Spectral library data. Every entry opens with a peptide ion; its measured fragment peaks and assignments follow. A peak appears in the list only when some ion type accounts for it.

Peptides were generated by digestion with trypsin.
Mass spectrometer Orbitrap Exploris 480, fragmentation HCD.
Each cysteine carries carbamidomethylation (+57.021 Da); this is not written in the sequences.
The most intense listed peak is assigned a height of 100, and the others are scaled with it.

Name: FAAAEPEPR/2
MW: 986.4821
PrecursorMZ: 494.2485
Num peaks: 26
102.055 7 immonium E
115.086 7 int AA-CO
120.081 100 immonium F
143.081 19 int AA
173.092 2 int AE-CO
175.118 5 y1
191.118 65 a2
201.087 7 int AE
214.119 6 int AAA
219.112 69 b2
227.103 2 int EP
255.145 6 y2-NH3
272.125 6 int AAE
272.171 40 y2
290.149 30 b3
333.192 3 a4
343.161 4 int AAAE
361.187 5 b4
462.236 3 a5
481.241 3 y4-NH3
490.229 2 b5
498.266 88 y4
627.309 29 y5
698.346 45 y6
769.383 97 y7
840.419 28 y8
Confidence in the match: secure, 99%

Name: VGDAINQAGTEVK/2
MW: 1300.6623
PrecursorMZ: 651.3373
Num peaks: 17
129.102 30 a2
130.086 11 y1-NH3
147.113 37 y1
157.098 13 b2
246.181 10 y2
272.124 42 b3
315.168 14 a4
343.160 43 b4
428.248 20 a5
456.244 9 b5
533.298 18 y5
604.332 25 y6
732.385 19 y7
829.408 12 y8-NH3
846.429 100 y8
959.512 36 y9
1202.597 17 y12
Confidence in the match: secure, 99%